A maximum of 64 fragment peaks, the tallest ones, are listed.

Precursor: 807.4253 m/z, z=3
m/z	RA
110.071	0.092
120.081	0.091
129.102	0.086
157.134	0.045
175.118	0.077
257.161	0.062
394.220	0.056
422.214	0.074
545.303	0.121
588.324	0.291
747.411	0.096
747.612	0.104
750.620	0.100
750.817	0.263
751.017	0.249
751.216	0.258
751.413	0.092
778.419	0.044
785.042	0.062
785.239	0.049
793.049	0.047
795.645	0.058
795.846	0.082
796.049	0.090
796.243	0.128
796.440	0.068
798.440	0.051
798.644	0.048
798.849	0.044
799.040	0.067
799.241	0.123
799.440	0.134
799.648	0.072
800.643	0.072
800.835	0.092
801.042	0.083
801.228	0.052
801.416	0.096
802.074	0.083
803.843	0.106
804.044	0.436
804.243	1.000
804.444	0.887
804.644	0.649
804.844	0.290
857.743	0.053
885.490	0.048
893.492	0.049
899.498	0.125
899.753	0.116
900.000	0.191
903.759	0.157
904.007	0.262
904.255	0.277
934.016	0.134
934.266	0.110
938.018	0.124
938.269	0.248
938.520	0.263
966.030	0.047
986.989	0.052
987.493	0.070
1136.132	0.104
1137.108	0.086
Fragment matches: y1 175.118 | y2-NH3 257.161 | p-H2O^3 801.416 | y7-NH3 885.490 | y16^2 938.520
Peptide call: TSSAPTKTRMTGAEVLVEC(+71.04)LVR (prob. 35%); alternatively DDAGKQIPSPPGSSLRLELHFR (prob. 15%)
The evidence is split between these peptides.

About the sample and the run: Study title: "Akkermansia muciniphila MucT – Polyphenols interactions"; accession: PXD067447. The sample was taken from Akkermansia muciniphila ATCC BAA-835. The protease used was trypsin. Spectra were acquired by HCD fragmentation; the instrument was Orbitrap Exploris 480.